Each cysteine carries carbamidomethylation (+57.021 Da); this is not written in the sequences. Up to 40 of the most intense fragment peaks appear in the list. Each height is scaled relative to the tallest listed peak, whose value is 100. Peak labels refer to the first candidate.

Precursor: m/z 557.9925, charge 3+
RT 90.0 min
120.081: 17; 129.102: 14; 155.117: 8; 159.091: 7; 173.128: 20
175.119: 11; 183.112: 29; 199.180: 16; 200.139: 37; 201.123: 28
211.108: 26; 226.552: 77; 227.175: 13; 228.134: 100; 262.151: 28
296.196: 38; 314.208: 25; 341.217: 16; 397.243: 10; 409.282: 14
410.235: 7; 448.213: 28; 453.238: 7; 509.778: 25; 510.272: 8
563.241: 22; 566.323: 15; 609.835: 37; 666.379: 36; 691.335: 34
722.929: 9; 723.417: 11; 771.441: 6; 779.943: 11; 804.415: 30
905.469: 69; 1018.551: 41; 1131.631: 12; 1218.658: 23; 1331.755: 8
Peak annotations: 173.128 internal LS-CO, 175.119 y(1), 183.112 internal LS-H2O, 199.180 internal IL-CO, 200.139 a(2), 201.123 internal LS, 211.108 b(2)-NH3, 227.175 internal IL, 228.134 b(2), 262.151 y(2), 296.196 internal ILS-H2O, 314.208 internal ILS, 341.217 b(3), 448.213 y(4), 453.238 y(8)²⁺, 509.778 y(9)²⁺, 563.241 y(5), 566.323 y(10)²⁺, 609.835 y(11)²⁺, 666.379 y(12)²⁺, 691.335 y(6), 722.929 y(13)²⁺, 779.943 y(14)²⁺, 804.415 y(7), 905.469 y(8), 1018.551 y(9), 1131.631 y(10), 1218.658 y(11), 1331.755 y(12)
Top candidate: INILSILTIKDGESR (tentative); INILSILTLKDGESR (doubtful)
I/L variants: identical fragment masses.

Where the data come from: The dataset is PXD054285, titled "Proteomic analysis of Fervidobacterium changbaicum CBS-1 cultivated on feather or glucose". Biological source: Fervidobacterium changbaicum. Conditions of this sample: strain: CBS-1; genome: CP026721. The proteins were cleaved with trypsin. The measurements were made on Orbitrap Exploris 480.